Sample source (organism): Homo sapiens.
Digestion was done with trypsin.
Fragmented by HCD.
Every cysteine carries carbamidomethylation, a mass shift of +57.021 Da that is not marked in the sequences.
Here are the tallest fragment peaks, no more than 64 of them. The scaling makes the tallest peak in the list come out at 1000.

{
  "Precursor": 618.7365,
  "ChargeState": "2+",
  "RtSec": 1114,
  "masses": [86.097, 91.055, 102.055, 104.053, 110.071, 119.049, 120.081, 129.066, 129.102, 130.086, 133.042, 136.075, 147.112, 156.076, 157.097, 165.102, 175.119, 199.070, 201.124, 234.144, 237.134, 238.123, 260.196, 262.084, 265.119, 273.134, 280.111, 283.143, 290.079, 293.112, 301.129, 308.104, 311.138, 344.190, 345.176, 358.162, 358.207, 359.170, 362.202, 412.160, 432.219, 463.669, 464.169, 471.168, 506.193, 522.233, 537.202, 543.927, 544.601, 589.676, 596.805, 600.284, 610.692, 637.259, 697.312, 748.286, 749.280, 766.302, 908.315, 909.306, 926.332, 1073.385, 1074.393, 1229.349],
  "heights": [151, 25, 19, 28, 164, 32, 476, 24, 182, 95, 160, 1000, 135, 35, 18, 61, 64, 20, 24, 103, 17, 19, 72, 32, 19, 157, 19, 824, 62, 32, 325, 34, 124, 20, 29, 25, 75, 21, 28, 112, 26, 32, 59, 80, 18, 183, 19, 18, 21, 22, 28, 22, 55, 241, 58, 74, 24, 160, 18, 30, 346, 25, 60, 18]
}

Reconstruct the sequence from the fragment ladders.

Precursor at m/z 618.7365 and 2+, hence neutral mass 1235.458 Da.

Reading the y ions from the C-terminus, with water plus a proton (19.018) as the start:
y1 147.112: +128.094 = K
y2 234.144: +87.032 = S
y3 362.202: +128.058 = Q
y4 522.233: +160.031 = C(+57.02)
y5 637.259: +115.026 = maybe D
y6 766.302: +129.043 = E
y7 926.332: +160.030 = C(+57.02)
MH+ - last y ion: 310.13 = a gap consistent with F + Y

Reading from the N-terminal end, the b series starts at a proton (1.007):
b2 311.138: +310.131 = a gap consistent with F + Y
b3 471.168: +160.030 = C(+57.02)

From these steps alone: <gap 310.131>CE<gap 115.026>CQSK.

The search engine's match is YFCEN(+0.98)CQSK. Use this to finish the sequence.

YF weighs 310.132, for the gap of 310.131.
N(+0.98) weighs 115.027, for the gap of 115.026.
Its calculated mass is 1235.459 Da, and the precursor gives 1235.458.

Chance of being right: 99%
Ion assignments:
136.075,imm Y
283.143,a2
120.081,imm F
926.332,y7
637.259,y5
522.233,y4
129.102,y1-H2O
766.302,y6
133.042,imm C(cam)
147.112,y1
311.138,b2
234.144,y2
130.086,y1-NH3
471.168,b3
748.286,y6-H2O
290.079,int. CE
308.104,int. FC
463.669,y7++
262.084,int. CE-CO
909.306,y7-NH3
345.176,y3-NH3
362.202,y3
749.280,y6-NH3
344.190,y3-H2O
102.055,imm E
537.202,y8++
280.111,int. FC-CO
908.315,y7-H2O